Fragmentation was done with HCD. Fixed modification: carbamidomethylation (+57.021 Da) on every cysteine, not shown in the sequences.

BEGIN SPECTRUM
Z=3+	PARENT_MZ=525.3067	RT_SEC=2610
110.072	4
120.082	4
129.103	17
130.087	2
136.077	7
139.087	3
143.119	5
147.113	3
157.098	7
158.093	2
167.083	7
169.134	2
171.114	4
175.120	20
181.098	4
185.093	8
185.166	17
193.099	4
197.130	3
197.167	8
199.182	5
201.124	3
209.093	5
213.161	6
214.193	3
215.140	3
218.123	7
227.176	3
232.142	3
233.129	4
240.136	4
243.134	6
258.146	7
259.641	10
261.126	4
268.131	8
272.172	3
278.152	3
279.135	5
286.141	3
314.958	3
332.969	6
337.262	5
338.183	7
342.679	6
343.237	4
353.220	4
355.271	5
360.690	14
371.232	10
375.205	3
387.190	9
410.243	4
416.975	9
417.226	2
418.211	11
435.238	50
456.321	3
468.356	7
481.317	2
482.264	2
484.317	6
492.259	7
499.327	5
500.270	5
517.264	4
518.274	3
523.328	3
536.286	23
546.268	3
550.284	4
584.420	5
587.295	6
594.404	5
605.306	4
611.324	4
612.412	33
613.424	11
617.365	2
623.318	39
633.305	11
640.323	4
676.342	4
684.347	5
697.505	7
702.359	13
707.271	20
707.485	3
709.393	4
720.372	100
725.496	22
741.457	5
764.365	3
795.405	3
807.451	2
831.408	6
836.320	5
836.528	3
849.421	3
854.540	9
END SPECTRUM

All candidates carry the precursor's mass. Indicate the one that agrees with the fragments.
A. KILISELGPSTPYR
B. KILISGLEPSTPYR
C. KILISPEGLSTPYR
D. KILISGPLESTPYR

B

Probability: 99%
Assigned peaks: 136.08 -> immonium Y; 143.12 -> int(GL-CO); 157.10 -> int(PS-CO); 158.09 -> y1-NH3+; 167.08 -> int(PS-H2O); 169.13 -> b3-H2O++; 171.11 -> int(GL); 175.12 -> y1+; 185.09 -> int(PS); 199.18 -> int(IL-CO); 201.12 -> int(IS); 214.19 -> a2+; 215.14 -> int(LE-CO); 218.12 -> y3++; 227.18 -> int(IL); 233.13 -> int(PY-CO); 240.14 -> int(ISG-H2O); 243.13 -> int(LE); 258.15 -> int(ISG); 259.64 -> y4-H2O++; 261.13 -> int(PY); 268.13 -> int(PST-H2O); 286.14 -> int(PST); 337.26 -> b3-H2O+; 338.18 -> y2+; 355.27 -> b3+; 360.69 -> y6++; 371.23 -> int(LISG); 387.19 -> int(SGLE); 417.23 -> y3-H2O+; 418.21 -> y3-NH3+; 435.24 -> y3+; 468.36 -> b4+; 518.27 -> y4-H2O+; 536.29 -> y4+; 584.42 -> a6+; 594.40 -> b6-H2O+; 605.31 -> y5-H2O+; 612.41 -> b6+; 623.32 -> y5+; 697.51 -> a7+; 702.36 -> y6-H2O+; 707.49 -> b7-H2O+; 720.37 -> y6+; 725.50 -> b7+; 831.41 -> y7-H2O+; 836.53 -> b8-H2O+; 849.42 -> y7+; 854.54 -> b8+